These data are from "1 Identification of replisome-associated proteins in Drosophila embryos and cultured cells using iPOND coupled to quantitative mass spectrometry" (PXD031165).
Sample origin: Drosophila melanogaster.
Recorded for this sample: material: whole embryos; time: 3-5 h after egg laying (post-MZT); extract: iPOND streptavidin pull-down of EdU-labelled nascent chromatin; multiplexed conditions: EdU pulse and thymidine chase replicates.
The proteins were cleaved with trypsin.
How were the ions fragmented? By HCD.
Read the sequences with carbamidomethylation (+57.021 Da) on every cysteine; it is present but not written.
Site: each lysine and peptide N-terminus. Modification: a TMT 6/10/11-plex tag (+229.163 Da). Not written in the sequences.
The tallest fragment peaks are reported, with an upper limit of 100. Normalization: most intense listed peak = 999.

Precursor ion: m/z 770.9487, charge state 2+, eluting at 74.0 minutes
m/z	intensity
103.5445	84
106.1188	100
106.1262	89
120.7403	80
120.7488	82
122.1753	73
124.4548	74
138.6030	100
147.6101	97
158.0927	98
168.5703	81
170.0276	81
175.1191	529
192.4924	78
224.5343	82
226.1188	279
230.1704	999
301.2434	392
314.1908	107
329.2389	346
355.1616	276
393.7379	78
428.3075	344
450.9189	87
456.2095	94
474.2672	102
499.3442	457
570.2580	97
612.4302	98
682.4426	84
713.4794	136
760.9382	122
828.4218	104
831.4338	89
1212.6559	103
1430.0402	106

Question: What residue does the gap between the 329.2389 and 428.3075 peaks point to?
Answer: Taking the difference yields 99.0686, in agreement with valine (V), residue mass 99.0684.

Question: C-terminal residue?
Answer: Arginine (R)

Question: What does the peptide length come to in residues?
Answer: A total of 12 residues.

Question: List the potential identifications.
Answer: VVAITPQEIADR (confidence 99%)

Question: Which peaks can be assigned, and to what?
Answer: cleaved tag at 230.1704, y1 at 175.1191, b3 at 499.3442, a1 at 301.2434, b1 at 329.2389, b2 at 428.3075, internal-PQ at 226.1188, internal-PQE at 355.1616, b5 at 713.4794, y7 at 828.4218, y11 at 1212.6559, y4 at 474.2672, b4 at 612.4302, y1-NH3 at 158.0927, internal-TPQE at 456.2095

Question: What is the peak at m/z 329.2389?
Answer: The ion at m/z 329.2389 is b1, corresponding to the first residue (V), charge 1+.

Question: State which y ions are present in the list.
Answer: y1, y4, y7 and y11.

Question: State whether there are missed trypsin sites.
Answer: Zero.